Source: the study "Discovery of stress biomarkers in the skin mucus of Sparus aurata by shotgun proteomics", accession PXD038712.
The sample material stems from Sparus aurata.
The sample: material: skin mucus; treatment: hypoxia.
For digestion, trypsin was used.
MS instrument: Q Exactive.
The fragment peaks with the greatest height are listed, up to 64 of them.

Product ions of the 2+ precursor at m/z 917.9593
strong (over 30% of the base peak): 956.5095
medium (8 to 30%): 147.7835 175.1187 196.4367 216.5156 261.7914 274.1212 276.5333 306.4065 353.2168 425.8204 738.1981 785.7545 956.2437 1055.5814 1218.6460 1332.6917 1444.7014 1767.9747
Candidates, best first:
1. IC(cam)QTNYVPTQQDVLR	strong, 90%
Modified residues: carbamidomethylation on C2; Theoretical neutral mass: 1833.9043 Da; Mass error: -0.2 ppm; Matched intensity: 59%; Backbone bonds with an ion: 6 of 14; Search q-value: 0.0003; Protein's organism: Sparus aurata
Ions assigned:
- y8, 956.5095
- y9, 1055.5814
- b2, 274.1212
- y10, 1218.6460
- y1, 175.1187
- y11, 1332.6917